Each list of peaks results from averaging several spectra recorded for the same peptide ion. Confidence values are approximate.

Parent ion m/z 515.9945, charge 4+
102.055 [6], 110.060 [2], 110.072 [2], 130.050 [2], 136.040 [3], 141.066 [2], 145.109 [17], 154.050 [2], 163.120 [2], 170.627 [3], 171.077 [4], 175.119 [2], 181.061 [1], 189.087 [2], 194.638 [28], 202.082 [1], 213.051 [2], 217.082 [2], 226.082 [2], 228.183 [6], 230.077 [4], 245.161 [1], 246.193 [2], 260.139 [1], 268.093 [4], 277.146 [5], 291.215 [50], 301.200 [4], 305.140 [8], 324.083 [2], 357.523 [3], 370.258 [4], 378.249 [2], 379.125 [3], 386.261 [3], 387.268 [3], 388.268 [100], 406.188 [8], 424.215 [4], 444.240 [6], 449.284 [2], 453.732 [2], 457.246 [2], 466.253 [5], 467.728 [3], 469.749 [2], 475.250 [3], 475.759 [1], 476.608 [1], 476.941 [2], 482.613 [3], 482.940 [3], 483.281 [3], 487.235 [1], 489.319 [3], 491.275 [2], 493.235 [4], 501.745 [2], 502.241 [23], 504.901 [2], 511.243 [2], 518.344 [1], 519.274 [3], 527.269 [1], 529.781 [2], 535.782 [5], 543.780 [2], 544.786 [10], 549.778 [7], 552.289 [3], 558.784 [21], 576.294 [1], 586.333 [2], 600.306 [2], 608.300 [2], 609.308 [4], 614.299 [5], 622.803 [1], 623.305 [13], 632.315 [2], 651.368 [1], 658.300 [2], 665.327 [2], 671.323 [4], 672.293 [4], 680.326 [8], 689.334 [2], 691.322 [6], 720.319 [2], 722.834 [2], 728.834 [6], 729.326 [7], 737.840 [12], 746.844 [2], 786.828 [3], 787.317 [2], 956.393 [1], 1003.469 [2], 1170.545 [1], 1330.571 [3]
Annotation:
291.215  y(1)
388.268  y(2)
194.638  y(2) 2+
489.319  y(3)
245.161  y(3) 2+
305.140  b(1)
406.188  b(2)
519.274  b(3)
576.294  b(4)
691.322  b(5)
424.215  b(6) 2+
467.728  b(7) 2+
672.293  b(10) 2+
786.828  b(12) 2+
370.258  y(2)-H2O
586.333  y(4)-H2O
1003.469  b(8)-H3PO4
502.241  b(8)-H3PO4 2+
558.784  b(9)-H3PO4 2+
623.305  b(10)-H3PO4 2+
680.326  b(11)-H3PO4 2+
737.840  b(12)-H3PO4 2+
277.146  a(1)
491.275  a(3)
189.087  int. DT-CO
202.082  int. ND-CO
217.082  int. DT
230.077  int. ND
102.055  imm E
145.109  intact tag
787.317  b(12) 2+ 13C
Suggested sequence: (itraq4)-C(cam)TLGDRSS(ph)LENDTPK(itraq4), favoured; or (itraq4)-C(cam)TLGDRS(ph)SLENDTPK(itraq4), outside chance
The doubt is over which residue is modified.
From protein: Raftlin (Rftn1, Q6A0D4)

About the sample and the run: The sample was taken from Mus musculus. MS2 fragmentation method: HCD.